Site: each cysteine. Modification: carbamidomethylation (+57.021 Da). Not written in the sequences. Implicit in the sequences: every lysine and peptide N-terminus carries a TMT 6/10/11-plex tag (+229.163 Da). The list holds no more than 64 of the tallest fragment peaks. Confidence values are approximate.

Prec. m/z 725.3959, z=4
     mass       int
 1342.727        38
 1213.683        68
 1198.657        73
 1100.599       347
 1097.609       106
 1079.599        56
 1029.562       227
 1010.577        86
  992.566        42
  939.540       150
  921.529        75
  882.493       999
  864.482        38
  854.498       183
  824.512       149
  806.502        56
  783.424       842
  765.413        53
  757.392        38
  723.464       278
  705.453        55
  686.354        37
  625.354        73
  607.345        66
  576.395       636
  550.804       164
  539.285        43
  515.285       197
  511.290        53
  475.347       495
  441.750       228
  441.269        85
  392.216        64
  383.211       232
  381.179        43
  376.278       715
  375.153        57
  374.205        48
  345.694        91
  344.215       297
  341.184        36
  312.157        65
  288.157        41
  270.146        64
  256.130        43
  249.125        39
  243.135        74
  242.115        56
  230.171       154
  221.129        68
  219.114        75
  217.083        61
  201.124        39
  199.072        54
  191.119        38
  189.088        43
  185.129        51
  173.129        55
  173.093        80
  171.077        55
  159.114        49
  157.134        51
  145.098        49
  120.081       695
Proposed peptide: NPPSTGVFALESVTATSADTFTVK [very high]
Modified residues: only the fixed ones | Elemental formula: C124[13C]8H210N28[15N]2O42 | Calculated monoisotopic mass: 2897.5428 Da | Cleavages seen: 18 of 23 | Protein: Putative cell wall binding repeat 2-containing protein (Dhaf_4483, B8FWI6) | Protein positions: 303-326 | Residues the ladder does not order: P3-S4, T5-G6, S12-A15
Fragment matches:
  376.278 y1 +K
  475.347 y2 +V
  576.395 y3 +T
  723.464 y4 +F
  824.512 y5 +T
  939.540 y6 +D
  1010.577 y7 +A
  1097.609 y8 +S
  1198.657 y9 +T
  344.215 b1 +N
  441.269 b2 +P
  625.354 b4 +PS
  783.424 b6 +TG
  882.493 b7 +V
  1029.562 b8 +F
  1100.599 b9 +A
  1213.683 b10 +L
  1342.727 b11 +E
  705.453 y4-H2O
  806.502 y5-H2O
  921.529 y6-H2O
  992.566 y7-H2O
  1079.599 y8-H2O
  607.345 b4-H2O
  765.413 b6-H2O
  864.482 b7-H2O
  854.498 a7
  145.098 TA-CO internal
  157.134 AL-CO internal
  171.077 ST-H2O internal
  173.093 TA internal
  173.129 VT-CO internal
  185.129 AL internal
  189.088 ST internal
  191.119 FA-CO internal
  199.072 ES-H2O internal
  201.124 VT internal
  217.083 ES internal
  219.114 FA internal
  221.129 TF-CO internal
  243.135 LE internal
  249.125 TF internal
  270.146 SVT-H2O internal
  288.157 SVT internal
  375.153 TSAD internal
  539.285 PPSTGV internal
  120.081 F immonium
  230.171 whole tag

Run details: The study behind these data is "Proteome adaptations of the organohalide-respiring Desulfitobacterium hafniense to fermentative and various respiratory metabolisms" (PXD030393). Source organism: Desulfitobacterium hafniense DCB-2. Experimental condition: strain: DCB-2; material: cells; extract: OFF-Gel peptide fraction; fraction: 02. The protease here was trypsin. The fragmentation method was HCD, and the measurements were made on Orbitrap Fusion Lumos.